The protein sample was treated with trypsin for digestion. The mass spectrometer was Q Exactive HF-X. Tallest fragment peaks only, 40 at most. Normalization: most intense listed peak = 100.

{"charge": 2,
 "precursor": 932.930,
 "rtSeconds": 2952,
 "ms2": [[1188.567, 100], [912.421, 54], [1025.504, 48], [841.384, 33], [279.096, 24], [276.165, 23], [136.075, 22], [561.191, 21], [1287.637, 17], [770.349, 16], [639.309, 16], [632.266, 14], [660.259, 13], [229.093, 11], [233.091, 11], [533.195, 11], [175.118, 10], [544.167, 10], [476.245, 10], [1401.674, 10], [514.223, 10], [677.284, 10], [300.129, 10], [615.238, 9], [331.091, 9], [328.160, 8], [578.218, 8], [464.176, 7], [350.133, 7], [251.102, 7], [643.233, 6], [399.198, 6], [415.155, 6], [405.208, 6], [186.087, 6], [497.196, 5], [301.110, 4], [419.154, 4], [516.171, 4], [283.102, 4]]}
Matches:
- YDANNVYLAAMYAETR | 0.99
PTMs: none | Calculated monoisotopic mass: 1863.8461 Da | Matched intensity: 84% | Bonds covered: 14 of 15 | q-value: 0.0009 | Stretches of unproven order: Y1-D2
Peak identities: y10+ (1188.567); y8+ (912.421); y9+ (1025.504); y7+ (841.384); b2+ (279.096); y2+ (276.165); imm. Y (136.075); b5-NH3+ (561.191); y11+ (1287.637); y6+ (770.349); y5+ (639.309); b6-NH3+ (660.259); int. NN (229.093); y1+ (175.118); y4+ (476.245); y12+ (1401.674); b6+ (677.284); int. ANN (300.129); int. NNV (328.160); b5+ (578.218); b4+ (464.176); b3+ (350.133); a2+ (251.102); int. ANNV (399.198); int. DANN (415.155); y3+ (405.208); int. AN (186.087); int. DAN (301.110)